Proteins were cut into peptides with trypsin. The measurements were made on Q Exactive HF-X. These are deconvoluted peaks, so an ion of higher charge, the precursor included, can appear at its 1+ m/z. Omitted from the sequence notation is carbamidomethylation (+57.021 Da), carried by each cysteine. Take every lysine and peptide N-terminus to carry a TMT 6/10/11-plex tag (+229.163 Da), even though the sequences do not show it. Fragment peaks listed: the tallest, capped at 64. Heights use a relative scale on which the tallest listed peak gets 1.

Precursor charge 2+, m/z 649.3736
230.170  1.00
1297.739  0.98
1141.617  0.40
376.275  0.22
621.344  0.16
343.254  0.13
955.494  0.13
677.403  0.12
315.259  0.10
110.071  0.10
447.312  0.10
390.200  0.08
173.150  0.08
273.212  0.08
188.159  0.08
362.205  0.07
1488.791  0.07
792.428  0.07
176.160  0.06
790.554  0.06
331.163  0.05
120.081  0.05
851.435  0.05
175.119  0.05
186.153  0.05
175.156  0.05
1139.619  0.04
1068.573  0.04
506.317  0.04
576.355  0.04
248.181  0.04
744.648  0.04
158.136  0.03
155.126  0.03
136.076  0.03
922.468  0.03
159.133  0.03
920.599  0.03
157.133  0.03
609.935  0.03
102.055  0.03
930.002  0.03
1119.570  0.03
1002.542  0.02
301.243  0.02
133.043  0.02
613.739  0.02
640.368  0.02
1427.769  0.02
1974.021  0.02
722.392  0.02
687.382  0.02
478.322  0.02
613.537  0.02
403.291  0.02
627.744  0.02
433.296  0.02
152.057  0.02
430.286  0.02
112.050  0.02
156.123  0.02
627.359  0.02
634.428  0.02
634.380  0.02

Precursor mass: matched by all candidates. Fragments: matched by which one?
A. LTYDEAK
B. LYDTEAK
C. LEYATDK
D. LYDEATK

Answer: B (LYDTEAK). How many b and y ions match? 8 for A, 12 for B, 4 for C and 8 for D.

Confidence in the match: 0.99
Peaks accounted for:
whole tag: 230.170
p+: 1297.739
y1+: 376.275
b3+: 621.344
b1+: 343.254
y6+: 955.494
y4+: 677.403
a1+: 315.259
y2+: 447.312
y5+: 792.428
b5+: 851.435
b2+: 506.317
y3+: 576.355
Y immonium: 136.076
b6+: 922.468
E immonium: 102.055
p-H2O++: 640.368
b4+: 722.392
a2+: 478.322
y2-NH3+: 430.286